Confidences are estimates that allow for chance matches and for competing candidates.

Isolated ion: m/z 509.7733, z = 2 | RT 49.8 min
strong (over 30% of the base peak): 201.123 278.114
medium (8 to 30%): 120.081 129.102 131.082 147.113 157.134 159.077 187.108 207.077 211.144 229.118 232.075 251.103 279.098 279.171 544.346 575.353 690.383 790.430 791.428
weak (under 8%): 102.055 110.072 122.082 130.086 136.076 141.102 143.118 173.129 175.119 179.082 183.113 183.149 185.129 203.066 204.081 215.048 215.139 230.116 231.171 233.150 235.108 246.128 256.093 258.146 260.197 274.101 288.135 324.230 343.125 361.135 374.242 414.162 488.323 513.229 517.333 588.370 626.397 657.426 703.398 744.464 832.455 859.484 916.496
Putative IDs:
  DLSDAGTVLK - 0.99
Mods: none; Calculated monoisotopic mass: 1017.5342 Da; Bond coverage: 6 of 9; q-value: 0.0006; Protein: C2H2-type domain-containing protein (AXG93_2294s1380, A0A176WEI8); Organism: Marchantia polymorpha; Order taken from the database: D1-L2, G6-V8
Annotated peaks: 147.113 (y1 +K); 260.197 (y2 +L); 517.333 (y5 +GTV); 588.370 (y6 +A); 703.398 (y7 +D); 790.430 (y8 +S); 229.118 (b2 +DL); 129.102 (y1-H2O); 130.086 (y1-NH3); 201.123 (a2); 256.093 (int(SDA-H2O)); 258.146 (int(GTV)); 274.101 (int(SDA))

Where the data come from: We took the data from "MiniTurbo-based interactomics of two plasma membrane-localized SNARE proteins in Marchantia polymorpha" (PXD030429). Material from Marchantia polymorpha was analysed. Peptides were produced with trypsin as the protease. Instrument: Q Exactive (fragmentation by HCD).